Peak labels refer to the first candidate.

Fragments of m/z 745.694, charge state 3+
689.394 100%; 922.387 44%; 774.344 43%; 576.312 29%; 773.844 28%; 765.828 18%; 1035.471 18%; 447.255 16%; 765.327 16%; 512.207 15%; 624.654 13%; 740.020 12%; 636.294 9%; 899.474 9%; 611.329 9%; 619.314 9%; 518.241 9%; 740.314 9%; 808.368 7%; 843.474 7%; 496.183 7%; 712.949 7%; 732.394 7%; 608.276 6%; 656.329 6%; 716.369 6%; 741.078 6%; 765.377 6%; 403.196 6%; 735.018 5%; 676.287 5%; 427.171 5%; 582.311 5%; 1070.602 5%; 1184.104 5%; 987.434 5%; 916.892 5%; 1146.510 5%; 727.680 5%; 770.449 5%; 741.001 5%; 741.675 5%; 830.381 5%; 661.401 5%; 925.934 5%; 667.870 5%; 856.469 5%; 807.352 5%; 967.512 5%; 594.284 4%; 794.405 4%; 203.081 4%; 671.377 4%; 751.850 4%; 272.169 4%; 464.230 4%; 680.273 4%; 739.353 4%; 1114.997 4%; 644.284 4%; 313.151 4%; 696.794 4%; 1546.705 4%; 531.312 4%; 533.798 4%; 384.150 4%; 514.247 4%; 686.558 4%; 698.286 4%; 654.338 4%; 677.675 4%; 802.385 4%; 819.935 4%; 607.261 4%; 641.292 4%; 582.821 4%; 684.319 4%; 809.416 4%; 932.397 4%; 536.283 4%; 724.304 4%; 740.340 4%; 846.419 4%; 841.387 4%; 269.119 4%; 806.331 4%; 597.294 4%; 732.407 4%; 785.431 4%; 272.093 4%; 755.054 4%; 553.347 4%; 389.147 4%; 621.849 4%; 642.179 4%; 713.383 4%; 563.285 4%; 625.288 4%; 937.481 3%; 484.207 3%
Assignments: [(447.255, "y_4"), (807.352, "y_7 +NMD"), (922.387, "y_8 +D"), (1035.471, "y_9 +I"), (518.241, "y_9++"), (696.794, "y_12++ +NDQ"), (773.844, "y_14++ +PG"), (830.381, "y_15++ +I"), (576.312, "b_5"), (689.394, "b_6 +I"), (843.474, "b_8 +PG"), (676.287, "y_6-NH3"), (1146.510, "y_10-NH3"), (765.327, "y_14-NH3++"), (671.377, "b_6-H2O"), (661.401, "a_6"), (740.020, "precursor-NH3+++"), (384.150, "internal-PGND"), (512.207, "internal-PGNDQ"), (625.288, "internal-PGNDQI"), (765.828, "y_14-NH3++ isotope"), (774.344, "y_14++ isotope")]
Possible peptides:
  HDPLLIPGNDQIDNMDSNVK (probable)
Modified residues: none
Calculated monoisotopic mass: 2234.0637 Da
Backbone bonds with an ion: 7 of 19
Taxon: Homo sapiens
Neutral mass: 2234.060 Da

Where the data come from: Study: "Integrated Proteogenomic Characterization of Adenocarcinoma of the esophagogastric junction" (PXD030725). Organism(s): Homo sapiens. Experimental condition: material: esophagogastric junction tissue. The digesting enzyme was trypsin. The data come from autoflex.